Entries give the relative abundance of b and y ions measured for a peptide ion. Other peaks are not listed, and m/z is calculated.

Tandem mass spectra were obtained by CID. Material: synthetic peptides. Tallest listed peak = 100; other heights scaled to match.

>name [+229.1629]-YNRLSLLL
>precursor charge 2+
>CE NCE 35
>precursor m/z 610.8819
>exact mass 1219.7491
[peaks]
545.335/100% (b7^2+)
488.793/33% (b6^2+)
828.530/14% (y7)
432.250/11% (b5^2+)
976.578/11% (b6)
414.769/8% (y7^2+)
445.302/8% (y4)
393.234/6% (b1)
507.276/5% (b2)
245.186/4% (y2)
388.734/4% (b4^2+)
558.386/4% (y5)
663.378/3% (b3)
863.494/3% (b5)
1089.662/3% (b7)
358.270/2% (y3)
714.487/2% (y6)
776.462/2% (b4)

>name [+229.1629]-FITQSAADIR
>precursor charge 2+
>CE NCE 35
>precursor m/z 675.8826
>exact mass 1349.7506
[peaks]
1063.562/100% (b8)
288.203/71% (y2)
377.239/8% (b1)
861.442/8% (y8)
490.323/7% (b2)
974.527/7% (y9)
719.429/5% (b4)
948.535/5% (b7)
591.370/4% (b3)
806.461/4% (b5)
877.498/4% (b6)
1176.646/3% (b9)
632.336/2% (y6)
760.395/1% (y7)

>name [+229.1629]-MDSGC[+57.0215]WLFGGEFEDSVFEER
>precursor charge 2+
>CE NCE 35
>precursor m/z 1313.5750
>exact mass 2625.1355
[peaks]
766.373/100% (y6)
1283.575/72% (b9)
1079.485/68% (b7)
1400.596/60% (y12)
1226.554/56% (b8)
966.401/52% (b6)
1547.665/52% (y13)
1860.777/52% (b14)
476.238/40% (b2)
1286.554/40% (y10)
1157.511/36% (y9)
881.400/32% (y7)
1010.443/28% (y8)
780.322/24% (b5)
1660.749/24% (y14)
1343.575/20% (y11)
1469.639/20% (b11)
433.204/16% (y3)
923.918/16% (y15^2+)
1003.933/16% (y16^2+)
1075.960/16% (y18^2+)
1133.473/16% (y19^2+)
1745.750/16% (b13)
830.878/12% (y14^2+)
1616.708/12% (b12)
1846.828/12% (y15)
563.270/8% (b3)
580.273/8% (y4)
620.291/8% (b4)
774.336/8% (y13^2+)
1340.596/8% (b10)
672.291/4% (y11^2+)
700.802/4% (y12^2+)
1032.444/4% (y17^2+)
1947.809/4% (b15)

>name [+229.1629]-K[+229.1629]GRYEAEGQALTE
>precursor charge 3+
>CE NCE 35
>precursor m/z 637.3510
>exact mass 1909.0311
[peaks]
831.472/100% (b11^2+)
774.930/47% (b10^2+)
739.412/30% (b9^2+)
582.351/26% (b6^2+)
881.996/17% (b12^2+)
249.108/8% (y2)
646.872/7% (b7^2+)
546.832/3% (b5^2+)
675.383/2% (b8^2+)
818.389/1% (y8)

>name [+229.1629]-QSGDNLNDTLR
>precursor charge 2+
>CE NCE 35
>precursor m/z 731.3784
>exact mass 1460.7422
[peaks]
617.309/100% (b4)
845.448/98% (y7)
1073.506/77% (b8)
389.251/57% (y3)
1104.528/36% (y10)
618.321/23% (y5)
358.229/22% (b1)
844.436/18% (b6)
958.479/14% (b7)
1287.638/13% (b10)
1017.496/12% (y9)
445.261/9% (b2)
1174.554/9% (b9)
502.282/6% (b3)
504.278/4% (y4)
960.474/4% (y8)
288.203/2% (y2)